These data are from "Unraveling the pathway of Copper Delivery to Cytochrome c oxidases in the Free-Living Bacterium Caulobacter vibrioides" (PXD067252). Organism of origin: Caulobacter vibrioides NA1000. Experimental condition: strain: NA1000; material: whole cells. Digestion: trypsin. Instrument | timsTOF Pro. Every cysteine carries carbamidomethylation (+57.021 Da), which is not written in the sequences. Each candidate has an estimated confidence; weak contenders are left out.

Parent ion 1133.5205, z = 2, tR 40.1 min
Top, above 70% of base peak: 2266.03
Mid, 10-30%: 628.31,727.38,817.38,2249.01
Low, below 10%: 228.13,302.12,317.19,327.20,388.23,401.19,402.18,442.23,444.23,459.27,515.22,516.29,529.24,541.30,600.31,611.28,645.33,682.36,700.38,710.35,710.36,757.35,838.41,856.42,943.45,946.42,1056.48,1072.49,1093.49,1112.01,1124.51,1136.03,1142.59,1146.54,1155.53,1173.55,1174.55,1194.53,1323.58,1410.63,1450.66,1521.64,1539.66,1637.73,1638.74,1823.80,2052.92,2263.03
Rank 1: VNLDWVESETFEGDEGAAAAR
Estimated confidence: 0.99
Other contenders: -
Modified residues: none; Formula: C97H144N26O37; Precursor mass error: +3.5 ppm; Share of listed intensity explained: 85%; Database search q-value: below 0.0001; Source protein: CTP synthase (pyrG, B8GW64); Residues: 329-349; Residues whose order the peaks leave open: V1-N2, G13-D14, A19-R21
What each peak is:
m/z 317.19: y3
m/z 388.23: y4
m/z 459.27: y5
m/z 516.29: y6
m/z 645.33: y7
m/z 817.38: y9
m/z 946.42: y10
m/z 1093.49: y11
m/z 1194.53: y12
m/z 1323.58: y13
m/z 1410.63: y14
m/z 1539.66: y15
m/z 1638.74: y16
m/z 2052.92: y19
m/z 327.20: b3
m/z 442.23: b4
m/z 628.31: b5
m/z 727.38: b6
m/z 856.42: b7
m/z 943.45: b8
m/z 1072.49: b9
m/z 1173.55: b10
m/z 1521.64: y15-H2O
m/z 611.28: b5-NH3
m/z 710.35: b6-NH3
m/z 838.41: b7-H2O
m/z 1155.53: b10-H2O
m/z 600.31: a5
m/z 1124.51: parent-H2O^2+
m/z 2266.03: parent
m/z 228.13: internal NL
m/z 302.12: internal DW
m/z 529.24: internal NLDW
m/z 1174.55: b10 iso1